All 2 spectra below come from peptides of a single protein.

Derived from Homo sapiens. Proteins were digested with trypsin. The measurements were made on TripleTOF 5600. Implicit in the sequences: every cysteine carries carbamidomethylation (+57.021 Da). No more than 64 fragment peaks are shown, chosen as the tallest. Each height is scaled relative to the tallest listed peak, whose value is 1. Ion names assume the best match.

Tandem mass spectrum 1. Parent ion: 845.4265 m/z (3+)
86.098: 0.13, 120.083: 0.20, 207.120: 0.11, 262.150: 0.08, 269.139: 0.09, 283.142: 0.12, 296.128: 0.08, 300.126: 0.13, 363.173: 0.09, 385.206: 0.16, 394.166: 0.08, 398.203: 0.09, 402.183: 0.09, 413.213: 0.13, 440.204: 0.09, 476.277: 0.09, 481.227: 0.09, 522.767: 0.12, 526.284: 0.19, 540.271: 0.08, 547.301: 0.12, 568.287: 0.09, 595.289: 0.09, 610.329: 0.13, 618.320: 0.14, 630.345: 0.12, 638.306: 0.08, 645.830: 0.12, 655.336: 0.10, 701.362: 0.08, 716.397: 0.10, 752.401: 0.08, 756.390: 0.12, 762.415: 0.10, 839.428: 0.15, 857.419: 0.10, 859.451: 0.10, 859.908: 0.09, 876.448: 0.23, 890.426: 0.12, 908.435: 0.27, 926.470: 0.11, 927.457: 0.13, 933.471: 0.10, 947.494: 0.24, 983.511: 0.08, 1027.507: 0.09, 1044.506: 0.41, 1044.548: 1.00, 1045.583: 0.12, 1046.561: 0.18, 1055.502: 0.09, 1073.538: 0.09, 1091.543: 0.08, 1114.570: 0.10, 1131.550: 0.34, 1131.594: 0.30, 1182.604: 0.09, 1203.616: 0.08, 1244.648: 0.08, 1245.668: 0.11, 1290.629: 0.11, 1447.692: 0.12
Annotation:
m/z 476.277: y4
m/z 547.301: y5
m/z 762.415: y7
m/z 876.448: y8
m/z 947.494: y9
m/z 1044.548: y10
m/z 522.767: y10++
m/z 1131.550: y11
m/z 1244.648: y12
m/z 839.428: y16++
m/z 300.126: b3
m/z 413.213: b4
m/z 526.284: b5
m/z 655.336: b6
m/z 756.390: b7
m/z 857.419: b8
m/z 1091.543: b10
m/z 1290.629: b12
m/z 1027.507: y10-NH3
m/z 926.470: b9-H2O
m/z 1073.538: b10-H2O
m/z 283.142: internal PAN
m/z 86.098: immonium L/I
m/z 120.083: immonium F
Hits:
* SPDILETTSFQALSPANSQAESIK: 0.99

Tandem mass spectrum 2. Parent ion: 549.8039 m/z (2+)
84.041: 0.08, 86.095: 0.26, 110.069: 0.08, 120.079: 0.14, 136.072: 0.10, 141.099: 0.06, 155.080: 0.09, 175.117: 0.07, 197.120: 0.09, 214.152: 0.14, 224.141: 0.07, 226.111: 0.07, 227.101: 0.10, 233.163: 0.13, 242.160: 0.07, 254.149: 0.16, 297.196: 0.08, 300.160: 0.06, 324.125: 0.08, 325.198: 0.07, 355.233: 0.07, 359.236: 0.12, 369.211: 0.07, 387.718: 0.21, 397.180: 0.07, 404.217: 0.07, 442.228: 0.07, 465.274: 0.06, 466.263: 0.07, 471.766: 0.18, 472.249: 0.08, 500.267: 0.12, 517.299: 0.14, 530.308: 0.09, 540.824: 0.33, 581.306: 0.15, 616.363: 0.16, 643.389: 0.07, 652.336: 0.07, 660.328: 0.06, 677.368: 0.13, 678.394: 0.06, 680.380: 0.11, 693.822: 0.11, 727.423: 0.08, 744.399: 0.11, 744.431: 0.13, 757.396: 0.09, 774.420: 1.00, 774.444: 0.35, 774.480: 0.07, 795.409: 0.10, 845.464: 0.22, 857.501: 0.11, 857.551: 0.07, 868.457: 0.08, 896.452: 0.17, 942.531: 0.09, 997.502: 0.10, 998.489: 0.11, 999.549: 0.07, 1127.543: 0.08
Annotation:
m/z 175.117: y1
m/z 530.308: y4
m/z 677.368: y5
m/z 774.420: y6
m/z 387.718: y6++
m/z 845.464: y7
m/z 942.531: y8
m/z 471.766: y8++
m/z 999.549: y9
m/z 500.267: y9++
m/z 254.149: b3
m/z 757.396: y6-NH3
m/z 86.095: immonium L/I
m/z 120.079: immonium F
Hits:
* VGPAPFNLQR: 0.99

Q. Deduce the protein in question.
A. Sal-like protein 4 (SALL4, Q9UJQ4).

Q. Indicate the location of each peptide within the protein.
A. VGPAPFNLQR (736-745), SPDILETTSFQALSPANSQAESIK (776-799).

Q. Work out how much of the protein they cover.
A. 3%, that is 34 of 1053 residues.